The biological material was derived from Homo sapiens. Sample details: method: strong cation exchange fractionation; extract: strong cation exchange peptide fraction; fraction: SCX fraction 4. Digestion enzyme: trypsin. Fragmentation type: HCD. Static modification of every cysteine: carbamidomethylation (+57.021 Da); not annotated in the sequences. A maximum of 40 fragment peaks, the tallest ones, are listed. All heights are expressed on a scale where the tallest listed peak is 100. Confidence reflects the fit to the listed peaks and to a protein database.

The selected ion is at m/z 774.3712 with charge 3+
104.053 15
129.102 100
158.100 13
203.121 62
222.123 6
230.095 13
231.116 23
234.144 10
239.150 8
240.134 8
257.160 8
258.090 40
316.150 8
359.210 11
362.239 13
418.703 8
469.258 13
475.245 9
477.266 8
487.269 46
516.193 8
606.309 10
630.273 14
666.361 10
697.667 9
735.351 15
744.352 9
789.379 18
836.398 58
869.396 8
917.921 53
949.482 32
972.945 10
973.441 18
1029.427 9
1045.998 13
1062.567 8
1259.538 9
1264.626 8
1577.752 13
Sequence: MVKQPCPSESDIITEEDKSK, probability 99%
Modifications: only the fixed ones | Backbone bonds with an ion: 14 of 19 | Protein match: PC4 and SFRS1-interacting protein (PSIP1, O75475) | Position in protein: 199-218 | Neutral mass: 2320.092 Da | Order taken from the database: M1-V2, P7-E9, S10-D11, S19-K20
Peaks accounted for: 129.102 y1-H2O; 203.121 a2; 836.398 y7; 917.921 y16²⁺; 487.269 b4; 258.090 PC internal; 949.482 y8; 231.116 b2; 973.441 y17-NH3²⁺; 789.379 y14²⁺; 735.351 y6; 104.053 immonium M; 630.273 b11²⁺; 362.239 y3; 230.095 PC-CO internal; 469.258 b4-H2O; 1045.998 y18²⁺; 1577.752 y14; 359.210 b3; 606.309 y5; 972.945 y17-H2O²⁺; 234.144 y2; 475.245 y8²⁺; 697.667 y18³⁺; 1259.538 b11; 744.352 b6; 418.703 y7²⁺; 516.193 PSESD internal; 316.150 SDI internal; 477.266 y4; 1062.567 y9; 257.160 KQ internal; 1264.626 y11; 869.396 y15²⁺